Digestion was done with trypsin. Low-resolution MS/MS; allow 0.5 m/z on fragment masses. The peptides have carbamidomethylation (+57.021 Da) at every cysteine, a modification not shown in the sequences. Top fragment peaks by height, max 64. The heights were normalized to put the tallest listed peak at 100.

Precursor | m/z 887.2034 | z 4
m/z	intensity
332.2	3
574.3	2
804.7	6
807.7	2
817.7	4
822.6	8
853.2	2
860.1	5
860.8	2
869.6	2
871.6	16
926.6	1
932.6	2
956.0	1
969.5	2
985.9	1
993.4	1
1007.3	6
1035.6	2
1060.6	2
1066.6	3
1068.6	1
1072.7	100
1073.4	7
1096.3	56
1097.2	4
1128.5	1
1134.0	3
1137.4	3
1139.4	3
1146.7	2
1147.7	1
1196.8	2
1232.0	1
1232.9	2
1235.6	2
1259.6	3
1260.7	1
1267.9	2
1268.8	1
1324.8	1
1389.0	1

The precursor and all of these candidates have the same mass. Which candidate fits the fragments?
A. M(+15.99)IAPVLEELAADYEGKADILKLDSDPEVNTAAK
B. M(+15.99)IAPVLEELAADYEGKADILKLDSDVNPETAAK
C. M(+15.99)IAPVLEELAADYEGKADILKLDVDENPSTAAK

Answer: C

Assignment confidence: 0.98
Peak labels:
mz,ion
1072.7,y30 3+
1096.3,y31 3+
871.6,a8
1007.3,y28 3+
817.7,y8
332.2,b3
1139.4,y21 2+
1259.6,y12
969.5,y27 3+
1260.7,y12 isotope